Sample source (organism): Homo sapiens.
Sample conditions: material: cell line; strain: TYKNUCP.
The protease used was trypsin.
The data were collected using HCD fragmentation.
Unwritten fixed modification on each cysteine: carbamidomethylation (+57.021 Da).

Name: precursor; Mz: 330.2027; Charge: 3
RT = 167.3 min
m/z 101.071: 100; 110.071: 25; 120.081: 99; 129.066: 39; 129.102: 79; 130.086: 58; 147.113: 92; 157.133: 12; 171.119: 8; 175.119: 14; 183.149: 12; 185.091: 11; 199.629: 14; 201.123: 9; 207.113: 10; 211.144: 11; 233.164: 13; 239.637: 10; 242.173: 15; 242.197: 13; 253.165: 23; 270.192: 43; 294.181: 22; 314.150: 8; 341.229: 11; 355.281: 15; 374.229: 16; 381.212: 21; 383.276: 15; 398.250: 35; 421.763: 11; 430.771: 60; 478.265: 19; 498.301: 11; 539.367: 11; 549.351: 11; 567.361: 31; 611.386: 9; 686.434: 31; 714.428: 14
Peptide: GALRLPSFK - high, 90% / GAIRLPSFK - very low, 5%
Mods: none
Elemental formula: C46H77N13O11
Monoisotopic mass: 987.5866 Da
Intensity explained: 74%
Stretches of unproven order: G1-A2
Marked peaks for the leading candidate: 101.071 [a2]; 120.081 [Imm-F]; 129.066 [b2]; 129.102 [y1-H2O]; 130.086 [y1-NH3]; 147.113 [y1]; 183.149 [int. LP-CO]; 185.091 [int. PS]; 199.629 [b4 2+]; 211.144 [int. LP]; 239.637 [y4 2+]; 242.197 [int. LR-CO]; 270.192 [int. LR]; 294.181 [y2]; 341.229 [int. ALR]; 374.229 [y6 2+]; 381.212 [y3]; 383.276 [int. LRL]; 398.250 [b4]; 421.763 [y7-H2O 2+]; 430.771 [y7 2+]; 478.265 [y4]